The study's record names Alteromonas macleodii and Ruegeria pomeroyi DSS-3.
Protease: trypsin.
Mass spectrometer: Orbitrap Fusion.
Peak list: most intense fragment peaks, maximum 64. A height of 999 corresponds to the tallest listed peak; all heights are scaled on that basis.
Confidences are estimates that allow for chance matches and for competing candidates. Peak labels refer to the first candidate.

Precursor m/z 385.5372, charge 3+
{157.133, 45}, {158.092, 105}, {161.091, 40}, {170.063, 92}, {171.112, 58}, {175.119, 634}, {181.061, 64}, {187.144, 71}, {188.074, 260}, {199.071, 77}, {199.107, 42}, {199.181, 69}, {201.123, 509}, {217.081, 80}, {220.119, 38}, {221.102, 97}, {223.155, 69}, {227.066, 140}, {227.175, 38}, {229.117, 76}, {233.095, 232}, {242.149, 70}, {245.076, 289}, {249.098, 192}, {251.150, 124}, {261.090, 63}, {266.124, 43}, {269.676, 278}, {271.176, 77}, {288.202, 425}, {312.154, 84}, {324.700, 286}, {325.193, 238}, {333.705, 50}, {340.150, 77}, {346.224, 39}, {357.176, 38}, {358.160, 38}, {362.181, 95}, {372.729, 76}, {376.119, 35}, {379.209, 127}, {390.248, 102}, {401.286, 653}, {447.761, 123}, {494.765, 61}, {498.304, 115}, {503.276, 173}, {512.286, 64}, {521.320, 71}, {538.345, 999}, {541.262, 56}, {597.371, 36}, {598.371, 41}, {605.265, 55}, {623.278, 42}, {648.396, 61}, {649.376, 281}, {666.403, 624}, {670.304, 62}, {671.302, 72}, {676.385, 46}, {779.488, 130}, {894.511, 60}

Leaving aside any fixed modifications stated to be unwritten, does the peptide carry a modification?
No, there is none to report.

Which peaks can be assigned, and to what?
ion	m/z
y1+	175.119
y2+	288.202
y3+	401.286
y4+	538.345
y4++	269.676
y5+	666.403
y5++	333.705
y6+	779.488
y6++	390.248
y7+	894.511
y7++	447.761
y8++	512.286
b2+	261.090
b3+	376.119
y1-NH3+	158.092
y2-NH3+	271.176
y4-NH3+	521.320
y5-NH3+	649.376
y5-NH3++	325.193
y8-H2O++	503.276
a2+	233.095
internal LL-CO	199.181
internal DI-CO	201.123
internal ED-CO	217.081
internal HL-CO	223.155
internal ED-H2O	227.066
internal LL	227.175
internal DI	229.117
internal IQ	242.149
internal ED	245.076
internal HL	251.150
internal QH	266.124
internal EDI-H2O	340.150
internal DIQ	357.176
internal EDI	358.160
internal IQH	379.209

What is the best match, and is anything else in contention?
MEDIQHLLR
Confidence: confident, 99%

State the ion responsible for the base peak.
m/z 538.345 represents y4+, namely the last 4 residues (HLLR), charge 1+.

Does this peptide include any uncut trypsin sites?
No site was missed.

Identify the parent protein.
diguanylate cyclase (SPO2753, Q5LPU6, Ruegeria pomeroyi), residues 186 to 194.

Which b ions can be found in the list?
b2 and b3.